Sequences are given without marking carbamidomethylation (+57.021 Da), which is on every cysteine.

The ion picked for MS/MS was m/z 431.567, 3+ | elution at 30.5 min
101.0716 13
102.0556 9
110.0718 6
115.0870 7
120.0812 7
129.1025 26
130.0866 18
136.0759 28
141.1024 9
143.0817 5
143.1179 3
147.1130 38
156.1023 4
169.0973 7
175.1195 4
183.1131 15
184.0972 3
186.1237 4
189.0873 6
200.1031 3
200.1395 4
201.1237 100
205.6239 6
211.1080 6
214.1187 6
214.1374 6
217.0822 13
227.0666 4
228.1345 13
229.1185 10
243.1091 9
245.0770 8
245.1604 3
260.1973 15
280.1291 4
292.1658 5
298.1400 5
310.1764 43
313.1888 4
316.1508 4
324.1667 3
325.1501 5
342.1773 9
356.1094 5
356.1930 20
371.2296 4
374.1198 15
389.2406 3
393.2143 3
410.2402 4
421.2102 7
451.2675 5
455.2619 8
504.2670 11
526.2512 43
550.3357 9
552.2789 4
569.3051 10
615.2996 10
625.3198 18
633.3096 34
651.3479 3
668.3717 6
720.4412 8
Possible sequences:
1) LNQVNVVSEYK | 0.99
Elemental formula: C57H93N15O19; Calculated mass: 1291.6772 Da; Explained intensity: 47%; Bonds covered: 8 of 10; Neutral mass: 1291.679 Da
Peak assignments:
imm. Q: 101.07
imm. E: 102.06
y1-H2O: 129.10
y1-NH3: 130.09
imm. Y: 136.08
y1: 147.11
a2: 200.14
b2-NH3: 211.11
b2: 228.13
y2-H2O: 292.17
internal VSE-H2O: 298.14
y2: 310.18
internal VNV: 313.19
internal VSE: 316.15
internal NQV: 342.18
b3: 356.19
y3-H2O: 421.21
b4: 455.26
y4: 526.25
b5-NH3: 552.28
b5: 569.31
y5: 625.32
b6-NH3: 651.35
b6: 668.37

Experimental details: Protein cleavage by trypsin. The peptide ions were fragmented by HCD.